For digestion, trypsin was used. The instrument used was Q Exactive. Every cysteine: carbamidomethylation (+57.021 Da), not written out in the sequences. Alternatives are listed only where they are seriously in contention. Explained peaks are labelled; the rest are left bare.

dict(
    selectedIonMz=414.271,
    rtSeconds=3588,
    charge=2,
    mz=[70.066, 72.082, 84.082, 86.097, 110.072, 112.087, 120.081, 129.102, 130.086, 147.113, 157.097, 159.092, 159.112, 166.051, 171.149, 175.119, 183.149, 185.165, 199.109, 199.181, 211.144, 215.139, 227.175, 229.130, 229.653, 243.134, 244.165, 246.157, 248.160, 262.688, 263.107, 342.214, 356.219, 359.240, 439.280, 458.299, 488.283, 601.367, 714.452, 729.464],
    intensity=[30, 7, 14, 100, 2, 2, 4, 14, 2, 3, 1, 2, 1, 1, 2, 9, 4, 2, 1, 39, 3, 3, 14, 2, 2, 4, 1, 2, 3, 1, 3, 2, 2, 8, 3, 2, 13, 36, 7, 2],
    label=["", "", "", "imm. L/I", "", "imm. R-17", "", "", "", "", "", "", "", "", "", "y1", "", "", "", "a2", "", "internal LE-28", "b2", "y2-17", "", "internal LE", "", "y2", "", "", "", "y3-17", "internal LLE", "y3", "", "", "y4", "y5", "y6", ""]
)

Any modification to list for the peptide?
Modifications to report: none.

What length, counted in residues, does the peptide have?
7 residues in total.

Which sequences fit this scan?
LLLELAR [highly likely, 85%]; LILELAR [less likely, 5%]; LILEIAR [less likely, 5%]
These differ only by I and L, which have the same mass.

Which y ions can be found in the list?
y1, y2, y3, y4, y5 and y6.

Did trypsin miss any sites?
Missed cleavages: none.

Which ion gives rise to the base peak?
m/z 86.097 is identified as imm. L/I, representing the immonium ion of leucine or isoleucine.